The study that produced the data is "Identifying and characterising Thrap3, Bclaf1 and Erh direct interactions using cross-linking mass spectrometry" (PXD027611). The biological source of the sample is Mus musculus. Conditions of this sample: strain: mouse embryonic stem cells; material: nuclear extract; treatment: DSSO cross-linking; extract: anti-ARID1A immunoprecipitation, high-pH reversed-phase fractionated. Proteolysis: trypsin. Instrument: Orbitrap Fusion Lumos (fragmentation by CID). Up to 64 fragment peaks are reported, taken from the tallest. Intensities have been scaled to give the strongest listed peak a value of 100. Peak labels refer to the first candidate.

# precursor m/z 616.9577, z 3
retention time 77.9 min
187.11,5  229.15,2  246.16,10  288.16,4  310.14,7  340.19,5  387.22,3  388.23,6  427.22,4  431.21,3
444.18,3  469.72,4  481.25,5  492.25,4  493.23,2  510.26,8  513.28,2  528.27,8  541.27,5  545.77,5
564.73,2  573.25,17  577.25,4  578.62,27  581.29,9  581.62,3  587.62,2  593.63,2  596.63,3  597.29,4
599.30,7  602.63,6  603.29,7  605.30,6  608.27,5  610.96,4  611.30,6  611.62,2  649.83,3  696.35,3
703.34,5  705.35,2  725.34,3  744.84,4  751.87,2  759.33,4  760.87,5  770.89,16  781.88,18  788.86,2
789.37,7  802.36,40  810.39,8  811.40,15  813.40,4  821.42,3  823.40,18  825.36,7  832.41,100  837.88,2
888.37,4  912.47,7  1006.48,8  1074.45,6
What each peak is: {"y2 +AR": 246.16, "y8^2+": 481.25, "y9^2+ +E": 545.77, "y12^2+ +SVE": 703.34, "y14^2+ +GD": 789.37, "y15^3+ +R": 578.62, "b4": 444.18, "b7 +SVE": 759.33, "b8 +E": 888.37, "b14^2+": 802.36, "b15^2+ +A": 837.88, "precursor-H2O^3+": 610.96}
Possible identities: {"DRGDSVEEAERMVEAR": "90%"}
Modifications: none | Theoretical neutral mass: 1847.8432 Da | Precursor error: +4.4 ppm | Explained intensity: 23% | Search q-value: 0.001 | Protein match: Little elongation complex subunit 1 (Ice1, E9Q286) | Position in protein: 464-479 | Species: Mus musculus